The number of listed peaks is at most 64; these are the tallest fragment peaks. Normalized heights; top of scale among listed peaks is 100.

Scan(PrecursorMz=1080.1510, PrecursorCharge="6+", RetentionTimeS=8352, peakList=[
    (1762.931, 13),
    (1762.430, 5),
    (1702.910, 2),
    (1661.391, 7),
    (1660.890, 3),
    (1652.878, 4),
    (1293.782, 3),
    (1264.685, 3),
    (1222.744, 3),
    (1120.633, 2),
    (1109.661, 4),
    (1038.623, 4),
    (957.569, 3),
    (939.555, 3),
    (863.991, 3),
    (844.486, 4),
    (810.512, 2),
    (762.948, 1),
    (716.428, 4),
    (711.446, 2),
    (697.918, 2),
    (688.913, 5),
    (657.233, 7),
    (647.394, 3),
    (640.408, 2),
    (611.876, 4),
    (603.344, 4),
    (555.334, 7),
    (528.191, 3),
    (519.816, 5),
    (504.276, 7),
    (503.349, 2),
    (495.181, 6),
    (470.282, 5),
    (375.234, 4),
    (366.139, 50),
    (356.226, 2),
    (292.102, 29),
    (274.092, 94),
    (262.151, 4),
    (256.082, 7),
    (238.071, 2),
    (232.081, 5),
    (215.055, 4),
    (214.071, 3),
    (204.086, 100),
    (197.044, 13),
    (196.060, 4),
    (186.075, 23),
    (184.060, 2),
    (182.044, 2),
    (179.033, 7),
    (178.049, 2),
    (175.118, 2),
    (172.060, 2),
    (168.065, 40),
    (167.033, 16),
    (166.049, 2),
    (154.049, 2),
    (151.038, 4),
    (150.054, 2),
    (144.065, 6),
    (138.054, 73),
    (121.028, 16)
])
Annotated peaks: {"175.118": "y1", "262.151": "y2", "375.234": "y3", "504.276": "y4", "603.344": "y5", "716.428": "y6", "844.486": "y7", "957.569": "y8", "1120.633": "y9", "1264.685": "y11", "503.349": "b2", "640.408": "b3", "711.446": "b4", "356.226": "b4++", "810.512": "b5", "939.555": "b6", "470.282": "b6++", "1038.623": "b7", "519.816": "b7++", "1109.661": "b8", "555.334": "b8++", "1222.744": "b9", "611.876": "b9++", "1293.782": "b10", "647.394": "b10++", "697.918": "b11++", "863.991": "b14++", "688.913": "b11-H2O++", "138.054": "oxonium HexNAc fragment", "144.065": "oxonium HexNAc fragment", "168.065": "oxonium HexNAc-2H2O", "186.075": "oxonium HexNAc-H2O", "204.086": "oxonium HexNAc", "274.092": "oxonium NeuAc-H2O", "292.102": "oxonium NeuAc", "366.139": "oxonium HexHexNAc", "528.191": "oxonium Hex2HexNAc", "657.233": "oxonium HexHexNAcNeuAc", "1660.890": "Y0++", "1762.430": "Y1++", "1661.391": "Y0++ isotope", "1762.931": "Y1++ isotope"}
Ranked matches:
1. (tmtpro)-VVHAVEVALATFNAESNGSYLQLVEISR, glycosylated (about 3155 Da of glycan, composition uncertain) - 90%

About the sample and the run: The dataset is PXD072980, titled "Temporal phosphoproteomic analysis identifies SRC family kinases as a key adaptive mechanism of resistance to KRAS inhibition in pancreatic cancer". The sample was prepared from Homo sapiens. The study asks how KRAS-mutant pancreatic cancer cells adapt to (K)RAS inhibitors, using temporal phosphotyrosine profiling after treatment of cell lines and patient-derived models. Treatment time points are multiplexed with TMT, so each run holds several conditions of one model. Recorded for this sample: strain: SW1990; material: pancreatic cancer cells. The digesting enzyme was trypsin. Tandem mass spectra were obtained on Orbitrap Exploris 480 by means of HCD fragmentation.